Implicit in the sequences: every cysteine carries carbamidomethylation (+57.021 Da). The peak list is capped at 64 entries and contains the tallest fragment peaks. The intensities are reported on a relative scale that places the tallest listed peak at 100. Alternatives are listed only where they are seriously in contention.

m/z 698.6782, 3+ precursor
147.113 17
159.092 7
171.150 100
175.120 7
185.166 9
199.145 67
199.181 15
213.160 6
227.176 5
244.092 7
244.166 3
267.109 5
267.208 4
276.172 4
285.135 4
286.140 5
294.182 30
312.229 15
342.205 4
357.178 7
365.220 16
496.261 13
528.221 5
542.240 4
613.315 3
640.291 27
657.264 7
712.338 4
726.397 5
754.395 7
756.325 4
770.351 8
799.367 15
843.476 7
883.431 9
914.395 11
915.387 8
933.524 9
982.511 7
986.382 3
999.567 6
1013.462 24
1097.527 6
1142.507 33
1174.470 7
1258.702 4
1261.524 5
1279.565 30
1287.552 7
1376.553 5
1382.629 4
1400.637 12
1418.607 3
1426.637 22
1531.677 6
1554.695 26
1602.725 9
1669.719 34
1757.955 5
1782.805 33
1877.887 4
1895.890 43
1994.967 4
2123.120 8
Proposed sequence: VVLLDGAFHEVDSSEMAFK (99%)
Modified residues: none | Chemical formula: C94H144N22O30S | Monoisotopic mass: 2093.0139 Da | Error: -0.6 ppm | Matched intensity: 77% | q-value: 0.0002 | Protein's organism: Streptomyces rimosus | Measured neutral mass: 2093.013 Da | Order taken from the database: G6-A7, S14-E15
What each peak is:
| m/z | ion |
|---|---|
| 147.11 | y1 |
| 294.18 | y2 |
| 365.22 | y3 |
| 496.26 | y4 |
| 712.34 | y6 |
| 799.37 | y7 |
| 914.40 | y8 |
| 1013.46 | y9 |
| 1142.51 | y10 |
| 1279.57 | y11 |
| 640.29 | y11^2 |
| 1426.64 | y12 |
| 1554.70 | y14 |
| 1669.72 | y15 |
| 1782.81 | y16 |
| 1895.89 | y17 |
| 1994.97 | y18 |
| 199.15 | b2 |
| 312.23 | b3 |
| 276.17 | y2-H2O |
| 1877.89 | y17-H2O |
| 171.15 | a2 |
| 185.17 | int(VL-CO) |
| 199.18 | int(LL-CO) |
| 213.16 | int(VL) |
| 227.18 | int(LL) |
| 244.09 | int(DGA) |
| 267.11 | int(HE) |
| 285.14 | int(FH) |
| 286.14 | int(LDG) |
| 342.21 | int(LLD) |
| 357.18 | int(LDGA) |

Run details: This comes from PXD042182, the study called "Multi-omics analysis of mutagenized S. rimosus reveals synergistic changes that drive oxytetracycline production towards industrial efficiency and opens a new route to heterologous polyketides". Species: Streptomyces rimosus subsp. rimosus. Sample conditions: material: cells. Digestion was done with trypsin. Which instrument? Q Exactive HF. The software merged each recognised isotope cluster into one peak at charge 1.